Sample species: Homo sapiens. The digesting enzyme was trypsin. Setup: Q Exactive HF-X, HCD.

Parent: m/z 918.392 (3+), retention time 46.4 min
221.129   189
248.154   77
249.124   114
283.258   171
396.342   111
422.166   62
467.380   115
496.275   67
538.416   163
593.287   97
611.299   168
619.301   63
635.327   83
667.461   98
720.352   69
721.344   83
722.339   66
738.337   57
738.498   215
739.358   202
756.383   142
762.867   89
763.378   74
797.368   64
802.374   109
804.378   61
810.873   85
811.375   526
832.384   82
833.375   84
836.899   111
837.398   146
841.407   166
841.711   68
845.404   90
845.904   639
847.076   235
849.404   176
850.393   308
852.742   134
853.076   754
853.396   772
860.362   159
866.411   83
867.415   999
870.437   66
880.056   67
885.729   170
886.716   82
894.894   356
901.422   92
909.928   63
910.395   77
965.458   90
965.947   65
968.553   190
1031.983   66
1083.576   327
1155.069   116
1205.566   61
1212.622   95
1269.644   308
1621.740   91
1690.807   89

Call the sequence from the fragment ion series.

The precursor sits at m/z 918.392 with charge 3+, so the neutral mass is 2752.154 Da.

y ladder from the C-terminus, baseline water + proton = 19.018:
y? 283.258: +264.240 = unidentified residues
y? 396.342: +113.084 = L/I
y? 467.380: +71.038 = A
y? 538.416: +71.036 = A
y? 667.461: +129.045 = E
y? 738.498: +71.037 = A
y? 968.553: +230.055 = maybe D + D
y? 1083.576: +115.023 = D
y? 1212.622: +129.046 = E
y? 1269.644: +57.022 = G
From the final y ion to the whole peptide (MH+): 1483.52 = unidentified residues

b-ion ladder, read starting at the N-terminus, from a single proton (1.007):
b2 249.124: +248.117 = a gap consistent with F + T
b? 496.275: +247.151 = unidentified residues
b? 611.299: +115.024 = D
b? 739.358: +128.059 = Q
b? 867.415: +128.057 = Q

b 867.415 plus y 1269.644 differs from the neutral mass plus two protons by 617.11 = unidentified residues

Sequence with mass gaps: [248.117][247.151]DQQ[617.11]GED[230.055]AEAAL[264.240]. Each L may be isoleucine.

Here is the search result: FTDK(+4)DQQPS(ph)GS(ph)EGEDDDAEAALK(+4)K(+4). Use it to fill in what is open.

248.117: FT, 248.116 by calculation
247.151: DK(+4), 247.147 by calculation
617.11: PS(ph)GS(ph)E, 617.114 by calculation
230.055: DD, 230.054 by calculation
264.240: K(+4)K(+4), 264.240 by calculation
The peptide's calculated mass is 2752.154 Da.

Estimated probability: 0.99
Ions assigned: {"a2": 221.129, "int(DK(+4))": 248.154, "b2": 249.124, "y2": 283.258, "y3": 396.342, "y4": 467.380, "b4": 496.275, "y5": 538.416, "b5-H2O": 593.287, "b5": 611.299, "y12^2": 635.327, "y6": 667.461, "b6-H2O": 721.344, "y7": 738.498, "b6": 739.358, "y15-H3PO4^2": 762.867, "b7-H2O": 849.404, "b7-NH3": 850.393, "b7": 867.415, "precursor-H3PO4^3": 885.729, "y17-H3PO4^2": 894.894, "y9": 968.553, "y10": 1083.576, "y11": 1212.622, "y12": 1269.644}